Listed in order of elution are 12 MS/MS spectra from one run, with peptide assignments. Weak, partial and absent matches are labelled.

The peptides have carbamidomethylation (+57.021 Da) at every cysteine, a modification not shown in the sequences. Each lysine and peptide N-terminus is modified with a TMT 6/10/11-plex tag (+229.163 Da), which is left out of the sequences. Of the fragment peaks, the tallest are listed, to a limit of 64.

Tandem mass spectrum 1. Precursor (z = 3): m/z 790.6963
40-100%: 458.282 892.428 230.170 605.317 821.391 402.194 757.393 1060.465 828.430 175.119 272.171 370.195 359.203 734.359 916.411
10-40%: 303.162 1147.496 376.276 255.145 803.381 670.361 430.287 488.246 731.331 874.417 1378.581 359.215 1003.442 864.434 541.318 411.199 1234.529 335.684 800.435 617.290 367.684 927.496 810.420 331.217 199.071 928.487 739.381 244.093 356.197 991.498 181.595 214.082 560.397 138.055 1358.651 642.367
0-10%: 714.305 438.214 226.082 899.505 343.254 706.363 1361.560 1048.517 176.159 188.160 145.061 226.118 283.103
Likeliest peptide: EVM[Oxidation]ESAVGSSSGSGQNEESPR isolated at M+1
Posterior probability: 99%
Bonds covered: 19 of 20
Annotated peaks: internal-GS = 145.061, y1 = 175.119, internal-NE-H2O = 226.082, intact tag = 230.170, internal-NE = 244.093, y2-NH3 = 255.145, y2 = 272.171, a1 = 331.217, y3 = 359.203, b1 = 359.215, a2 = 430.287, b2 = 458.282, y4 = 488.246, b3-CH4SO = 541.318, b3 = 605.317, y5 = 617.290, b4-CH4SO = 670.361, a4 = 706.363, y6-NH3 = 714.305, y6 = 731.331, b4 = 734.359, b5-CH4SO = 757.393, b5-H2O = 803.381, b5 = 821.391, b6-CH4SO = 828.430, a6 = 864.434, b6-H2O = 874.417, b6 = 892.428, y8 = 916.411, b7-CH4SO = 927.496, b7 = 991.498, y9 = 1003.442, b8 = 1048.517, y10 = 1060.465, y11 = 1147.496, y12 = 1234.529, y14-NH3 = 1361.560, y14 = 1378.581

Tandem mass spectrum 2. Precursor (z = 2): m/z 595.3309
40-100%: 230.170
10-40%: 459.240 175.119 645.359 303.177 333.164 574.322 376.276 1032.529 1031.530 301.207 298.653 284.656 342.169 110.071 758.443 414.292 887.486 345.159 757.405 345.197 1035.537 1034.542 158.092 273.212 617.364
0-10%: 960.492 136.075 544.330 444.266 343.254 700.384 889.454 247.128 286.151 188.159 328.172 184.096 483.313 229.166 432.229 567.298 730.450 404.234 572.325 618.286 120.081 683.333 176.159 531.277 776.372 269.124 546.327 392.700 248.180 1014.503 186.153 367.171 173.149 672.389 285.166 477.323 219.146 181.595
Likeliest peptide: ALCALEQR
Posterior probability: 99%
Precursor error: -1.3 ppm | Bonds covered: 7 of 7 | Termini: one end was not made by the enzyme
Annotated peaks: y1-NH3 = 158.092, y1 = 175.119, intact tag = 230.170, a1 = 273.212, y2-H2O = 285.166, y2-NH3 = 286.151, b1 = 301.207, y2 = 303.177, internal-LCA = 345.159, b2 = 414.292, a3 = 546.327, b3 = 574.322, a4 = 617.364, b4 = 645.359, a5 = 730.450, b5 = 758.443, y6 = 776.372, b6 = 887.486, y7 = 889.454

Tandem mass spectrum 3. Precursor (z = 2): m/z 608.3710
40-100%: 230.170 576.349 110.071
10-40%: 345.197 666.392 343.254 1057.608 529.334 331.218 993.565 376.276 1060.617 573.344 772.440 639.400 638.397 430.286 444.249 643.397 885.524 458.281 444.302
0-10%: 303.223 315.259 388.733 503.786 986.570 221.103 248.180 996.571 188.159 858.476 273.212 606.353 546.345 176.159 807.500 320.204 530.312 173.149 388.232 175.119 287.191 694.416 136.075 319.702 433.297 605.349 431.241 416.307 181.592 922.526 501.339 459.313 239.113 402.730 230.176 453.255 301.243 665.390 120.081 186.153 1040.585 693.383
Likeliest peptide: TIELD[Dehydrated]GK
Posterior probability: 90%
Precursor error: -0.2 ppm | Bonds covered: 6 of 6
Annotated peaks: intact tag = 230.170, a1 = 303.223, b1 = 331.218, y1 = 376.276, a2 = 416.307, y2 = 433.297, b2 = 444.302, y3 = 530.312, b3 = 573.344, y4 = 643.397, y5 = 772.440, y6 = 885.524

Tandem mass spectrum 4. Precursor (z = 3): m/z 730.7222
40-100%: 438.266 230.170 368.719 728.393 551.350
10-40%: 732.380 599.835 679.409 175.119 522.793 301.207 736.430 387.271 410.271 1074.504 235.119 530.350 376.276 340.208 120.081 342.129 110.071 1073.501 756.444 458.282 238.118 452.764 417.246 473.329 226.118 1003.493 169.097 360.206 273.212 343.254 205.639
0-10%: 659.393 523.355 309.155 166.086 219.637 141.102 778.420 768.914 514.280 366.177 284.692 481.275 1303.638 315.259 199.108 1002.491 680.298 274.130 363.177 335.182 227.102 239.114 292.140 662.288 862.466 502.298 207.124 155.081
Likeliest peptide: AHLQGPAGTLVAGPHTSEAF
Posterior probability: 85%
Alternatives: anything else 15%
Precursor error: +0.7 ppm | Bonds covered: 9 of 19 | Termini: one end was not made by the enzyme
Annotated peaks: Imm-H = 110.071, Imm-F = 120.081, internal-PA-CO = 141.102, internal-GP = 155.081, y1 = 166.086, internal-PA = 169.097, internal-PH-CO = 207.124, b2^2+ = 219.637, internal-GPA = 226.118, intact tag = 230.170, internal-PH = 235.119, internal-HT = 239.114, a1 = 273.212, internal-GPH = 292.140, b1 = 301.207, b4^2+ = 340.208, b5-NH3^2+ = 360.206, internal-AGPH = 363.177, b5^2+ = 368.719, a2 = 410.271, b6^2+ = 417.246, b2 = 438.266, b7^2+ = 452.764, b8^2+ = 481.275, b9-H2O^2+ = 522.793, a3 = 523.355, b3 = 551.350, b4 = 679.409, b5 = 736.430

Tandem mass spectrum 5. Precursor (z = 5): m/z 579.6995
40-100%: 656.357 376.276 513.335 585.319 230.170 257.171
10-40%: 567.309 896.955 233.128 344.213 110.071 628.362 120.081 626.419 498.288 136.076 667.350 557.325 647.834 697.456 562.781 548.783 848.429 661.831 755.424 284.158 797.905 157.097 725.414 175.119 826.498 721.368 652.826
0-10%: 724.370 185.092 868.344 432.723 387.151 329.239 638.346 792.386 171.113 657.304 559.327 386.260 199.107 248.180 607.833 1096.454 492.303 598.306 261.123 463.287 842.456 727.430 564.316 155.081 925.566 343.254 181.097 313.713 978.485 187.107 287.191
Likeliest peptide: unassigned

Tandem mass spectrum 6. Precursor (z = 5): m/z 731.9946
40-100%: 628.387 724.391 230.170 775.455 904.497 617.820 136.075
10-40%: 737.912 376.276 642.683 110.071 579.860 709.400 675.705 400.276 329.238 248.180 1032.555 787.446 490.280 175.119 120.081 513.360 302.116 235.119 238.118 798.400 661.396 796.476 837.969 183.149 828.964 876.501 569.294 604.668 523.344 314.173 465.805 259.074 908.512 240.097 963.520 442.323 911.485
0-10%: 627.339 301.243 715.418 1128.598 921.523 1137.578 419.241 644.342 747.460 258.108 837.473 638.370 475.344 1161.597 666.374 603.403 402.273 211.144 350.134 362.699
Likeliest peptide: TIPSFEGCIWNLVINSVPMDFAQPVSFK isolated at M+1
Posterior probability: 50%
Alternatives: anything else 50%
Annotated peaks: Imm-F = 120.081, intact tag = 230.170, y1 = 376.276, a3 = 513.360, y2 = 523.344, b4 = 628.387, a5 = 747.460, b5 = 775.455, a6 = 876.501, b6 = 904.497

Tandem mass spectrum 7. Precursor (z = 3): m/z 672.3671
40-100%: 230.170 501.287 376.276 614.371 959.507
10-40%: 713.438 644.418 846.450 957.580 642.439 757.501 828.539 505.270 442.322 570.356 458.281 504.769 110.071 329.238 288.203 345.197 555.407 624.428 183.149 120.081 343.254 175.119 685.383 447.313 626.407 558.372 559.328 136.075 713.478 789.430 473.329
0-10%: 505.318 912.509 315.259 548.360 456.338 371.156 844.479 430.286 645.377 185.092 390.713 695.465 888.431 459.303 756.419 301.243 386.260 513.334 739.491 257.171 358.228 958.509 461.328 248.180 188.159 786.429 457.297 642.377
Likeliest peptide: GVDIVMDPLGGSD[Dehydrated]TAK
Posterior probability: 55%
Alternatives: GVDIVMDPLGGS[Dehydrated]DTAK 30%; anything else 15%
Annotated peaks under the best match: intact tag = 230.170, y1 = 376.276, b2 = 386.260, y2-NH3 = 430.286, y2 = 447.313, b3 = 501.287, y3 = 548.360, b4 = 614.371, y4 = 645.377, b5 = 713.438, y6 = 789.430, b6 = 844.479, y7 = 846.450, b7 = 959.507

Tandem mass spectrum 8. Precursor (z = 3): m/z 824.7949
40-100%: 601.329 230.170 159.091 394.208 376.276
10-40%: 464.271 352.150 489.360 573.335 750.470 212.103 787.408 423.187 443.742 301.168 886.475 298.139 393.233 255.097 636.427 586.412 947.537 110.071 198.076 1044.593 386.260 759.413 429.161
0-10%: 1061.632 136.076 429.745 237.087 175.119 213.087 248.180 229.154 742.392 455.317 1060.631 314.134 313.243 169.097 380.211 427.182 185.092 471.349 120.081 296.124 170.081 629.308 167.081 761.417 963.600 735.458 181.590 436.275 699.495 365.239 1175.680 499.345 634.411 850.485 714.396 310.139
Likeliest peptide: YAHWVVSQPPDTYLKPL
Posterior probability: 99%
Precursor error: +0.4 ppm | Bonds covered: 10 of 16 | Termini: one end was not made by the enzyme
Annotated peaks: Imm-H = 110.071, Imm-Y = 136.076, Imm-W = 159.091, internal-PD-CO = 185.092, internal-PD = 213.087, y2 = 229.154, intact tag = 230.170, internal-PDT-H2O = 296.124, b3^2+ = 301.168, internal-PPD = 310.139, internal-PDT = 314.134, a1 = 365.239, b1 = 393.233, b4^2+ = 394.208, a2 = 436.275, b5^2+ = 443.742, internal-KP = 455.317, b2 = 464.271, internal-LK = 471.349, a3 = 573.335, y3 = 586.412, b3 = 601.329, internal-YLK = 634.411, y4 = 699.495, internal-TYLK = 735.458, a4 = 759.413, b4 = 787.408, b5 = 886.475, internal-PDTYLK = 947.537, y6 = 963.600, y7-H2O = 1060.631, y7-H2O M+1 = 1061.632, y8 = 1175.680

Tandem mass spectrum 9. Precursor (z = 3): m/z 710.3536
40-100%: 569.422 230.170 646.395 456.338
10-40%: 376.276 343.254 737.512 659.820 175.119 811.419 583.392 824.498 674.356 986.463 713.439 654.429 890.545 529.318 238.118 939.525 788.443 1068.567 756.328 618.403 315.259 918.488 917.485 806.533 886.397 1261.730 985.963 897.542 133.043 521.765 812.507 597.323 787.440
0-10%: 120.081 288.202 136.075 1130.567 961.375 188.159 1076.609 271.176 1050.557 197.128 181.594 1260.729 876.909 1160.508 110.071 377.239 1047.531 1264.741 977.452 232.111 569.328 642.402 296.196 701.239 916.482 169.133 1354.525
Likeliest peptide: FGYVDFESAEDLEK and a sodium ion in place of a proton (+21.982 Da), position not fixed by the fragments
Posterior probability: 40%
Alternatives: anything else 60%
Annotated peaks: Imm-F = 120.081, Imm-Y = 136.075, intact tag = 230.170, y1 = 376.276, b1 = 377.239, y7^2+ = 521.765, a3 = 569.328, b3 = 597.323, y3 = 618.403, y9^2+ = 659.820, b5 = 811.419, y13^2+ = 876.909

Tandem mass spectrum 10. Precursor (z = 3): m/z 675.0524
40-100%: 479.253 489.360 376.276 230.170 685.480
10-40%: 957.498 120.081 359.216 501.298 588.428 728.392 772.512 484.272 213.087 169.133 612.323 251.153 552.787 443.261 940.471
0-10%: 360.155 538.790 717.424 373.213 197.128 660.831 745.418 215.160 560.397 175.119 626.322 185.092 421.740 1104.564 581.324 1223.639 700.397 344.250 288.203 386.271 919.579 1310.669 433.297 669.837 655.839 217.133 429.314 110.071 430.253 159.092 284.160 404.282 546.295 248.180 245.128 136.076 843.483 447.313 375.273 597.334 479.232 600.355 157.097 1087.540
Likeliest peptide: RDPFPDFFSPVLK
Posterior probability: 99%
Precursor error: +0.5 ppm | Bonds covered: 11 of 12 | Termini: one end was not made by the enzyme
Annotated peaks: Imm-F = 120.081, internal-SP-CO = 157.097, internal-PV-CO = 169.133, internal-SP = 185.092, internal-PV = 197.128, internal-DP = 213.087, internal-PF-CO = 217.133, intact tag = 230.170, internal-PF = 245.128, b2^2+ = 251.153, internal-SPV = 284.160, internal-DPF = 360.155, b4^2+ = 373.213, y1 = 376.276, b1 = 386.271, b5^2+ = 421.740, internal-FFSP = 479.232, b6^2+ = 479.253, b2-NH3 = 484.272, y2 = 489.360, b2 = 501.298, b7^2+ = 552.787, b3-NH3 = 581.324, y3 = 588.428, b8^2+ = 626.322, b9-H2O^2+ = 660.831, b9^2+ = 669.837, y4 = 685.480, a4 = 717.424, b4-NH3 = 728.392, b4 = 745.418, y5 = 772.512, y6 = 919.579, b6-NH3 = 940.471, b6 = 957.498, b7-NH3 = 1087.540, b7 = 1104.564

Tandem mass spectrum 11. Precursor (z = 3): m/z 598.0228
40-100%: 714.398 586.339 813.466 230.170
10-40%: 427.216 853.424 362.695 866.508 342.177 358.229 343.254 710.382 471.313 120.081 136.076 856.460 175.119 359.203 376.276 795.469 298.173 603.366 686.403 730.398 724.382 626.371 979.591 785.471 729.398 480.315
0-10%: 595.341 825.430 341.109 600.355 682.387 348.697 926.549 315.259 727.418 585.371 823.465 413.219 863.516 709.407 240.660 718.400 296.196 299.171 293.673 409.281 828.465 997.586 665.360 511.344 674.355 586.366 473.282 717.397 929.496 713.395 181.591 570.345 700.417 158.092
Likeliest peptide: QLDQVIAIN[Ammonia-loss]LLPSR
Posterior probability: 75%
Alternatives: anything else 25%
Annotated peaks: y1-NH3 = 158.092, y1 = 175.119, intact tag = 230.170, internal-LPS = 298.173, y3-NH3 = 342.177, b1 = 358.229, y3 = 359.203, b2 = 471.313, y5 = 585.371, b3 = 586.339, y6-NH3 = 665.360, y6 = 682.387, a4 = 686.403, y13-NH3^2+ = 709.407, b4 = 714.398, a5 = 785.471, y7 = 795.469, b5 = 813.466, y8 = 866.508, b6 = 926.549, y9 = 979.591, b7 = 997.586

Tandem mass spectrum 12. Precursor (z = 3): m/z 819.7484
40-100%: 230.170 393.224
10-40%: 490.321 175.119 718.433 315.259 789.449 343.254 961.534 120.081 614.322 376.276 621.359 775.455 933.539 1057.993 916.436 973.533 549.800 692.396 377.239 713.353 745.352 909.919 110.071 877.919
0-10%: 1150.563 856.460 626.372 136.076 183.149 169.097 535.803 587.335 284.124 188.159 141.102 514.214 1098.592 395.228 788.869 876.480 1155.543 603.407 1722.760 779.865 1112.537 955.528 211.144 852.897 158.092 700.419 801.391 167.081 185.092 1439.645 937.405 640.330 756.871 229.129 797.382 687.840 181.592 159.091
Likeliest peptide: unassigned

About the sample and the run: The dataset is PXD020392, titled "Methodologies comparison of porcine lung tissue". Origin (species): Sus scrofa domesticus. Lung proteins extracted by boiling in SDS/NP-40 lysis buffer, BCA and in-gel quantitation, TMT 11-plex labelling, peptide fractionation, Orbitrap LC-MS with MS2, SPS-MS3 or RTS-MS3 acquisition. Sample details: material: lung tissue; tmt mix: control and hydrogen sulfide inhalation lung samples; fraction: fraction 4. Protein cleavage by trypsin. Instrument: Orbitrap Fusion Lumos (fragmentation by HCD).